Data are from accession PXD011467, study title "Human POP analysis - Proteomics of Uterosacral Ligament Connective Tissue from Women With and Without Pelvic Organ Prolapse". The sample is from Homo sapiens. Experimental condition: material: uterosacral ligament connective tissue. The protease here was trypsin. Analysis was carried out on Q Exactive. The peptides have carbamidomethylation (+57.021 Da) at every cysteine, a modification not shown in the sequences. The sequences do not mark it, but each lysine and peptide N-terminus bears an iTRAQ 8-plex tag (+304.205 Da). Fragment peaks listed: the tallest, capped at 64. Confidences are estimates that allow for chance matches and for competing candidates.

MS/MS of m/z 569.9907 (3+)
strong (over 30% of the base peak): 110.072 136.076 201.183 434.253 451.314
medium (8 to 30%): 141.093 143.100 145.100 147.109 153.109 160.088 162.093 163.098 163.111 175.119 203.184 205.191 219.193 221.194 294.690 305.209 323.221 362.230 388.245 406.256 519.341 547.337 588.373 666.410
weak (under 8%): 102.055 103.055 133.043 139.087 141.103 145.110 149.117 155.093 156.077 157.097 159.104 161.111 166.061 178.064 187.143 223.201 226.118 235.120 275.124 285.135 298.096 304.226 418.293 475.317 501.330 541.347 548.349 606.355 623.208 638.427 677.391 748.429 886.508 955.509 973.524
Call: TLFYGSFHK, probability 0.99
Precursor error: -6.0 ppm | Matched intensity: 37% | Bonds covered: 6 of 8 | Taxon: Homo sapiens | Residues whose order the peaks leave open: Y4-S6
Peaks accounted for: Imm-H (110.072) | Imm-Y (136.076) | y2^2 (294.690) | cleaved tag (305.209) | b1 (406.256) | y1 (451.314) | b2-18 (501.330) | b2 (519.341) | y2 (588.373) | b3 (666.410) | b6-18 (955.509) | b6 (973.524)